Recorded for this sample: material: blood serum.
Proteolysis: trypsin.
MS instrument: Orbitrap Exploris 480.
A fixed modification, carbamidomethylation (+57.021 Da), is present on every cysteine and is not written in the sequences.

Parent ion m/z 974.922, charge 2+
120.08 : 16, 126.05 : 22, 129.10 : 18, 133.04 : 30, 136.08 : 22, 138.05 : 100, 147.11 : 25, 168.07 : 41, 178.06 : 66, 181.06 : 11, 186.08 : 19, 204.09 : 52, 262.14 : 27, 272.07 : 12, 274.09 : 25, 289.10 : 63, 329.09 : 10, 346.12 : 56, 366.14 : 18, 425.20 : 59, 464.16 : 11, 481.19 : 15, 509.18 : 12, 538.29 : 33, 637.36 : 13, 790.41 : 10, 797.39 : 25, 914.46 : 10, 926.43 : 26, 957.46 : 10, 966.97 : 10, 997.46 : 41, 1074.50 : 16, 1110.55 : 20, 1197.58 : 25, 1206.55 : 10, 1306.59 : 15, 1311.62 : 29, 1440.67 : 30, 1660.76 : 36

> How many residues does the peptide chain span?
Number of residues: 16.

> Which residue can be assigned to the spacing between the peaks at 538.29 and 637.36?
The peaks are 99.07 apart, matching valine (V) with residue mass 99.07.

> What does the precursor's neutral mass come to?
Multiplying (m/z − 1.00728) by 2 gives a neutral mass of 1947.829 Da.

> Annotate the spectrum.
y1 +K: 147.11
y2 +D: 262.14
y3 +Y: 425.20
y4 +I: 538.29
y5 +V: 637.36
y6 +C: 797.39
y7 +E: 926.43
y8 +A: 997.46
y9 +L: 1110.55
y10 +S: 1197.58
y11 +N: 1311.62
y12 +E: 1440.67
y14 +GY: 1660.76
b2 +CQ: 289.10
b3 +G: 346.12
b4 +Y: 509.18
y1-H2O: 129.10
b2-NH3: 272.07
b3-NH3: 329.09
a1: 133.04
a4: 481.19
imm. Y: 136.08

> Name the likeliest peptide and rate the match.
CQGYENSLAECVIYDK
Match confidence: 99%
Alternatives: none found

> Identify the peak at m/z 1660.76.
It is y14 at m/z 1660.76: the last 14 residues (GYENSLAECVIYDK), charge 1+.

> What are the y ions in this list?
y1, y2, y3, y4, y5, y6, y7, y8, y9, y10, y11, y12 and y14.

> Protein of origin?
trypsin (cfi, A0A8C4H1E1), residues 227 to 242.

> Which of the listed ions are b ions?
b2, b3 and b4.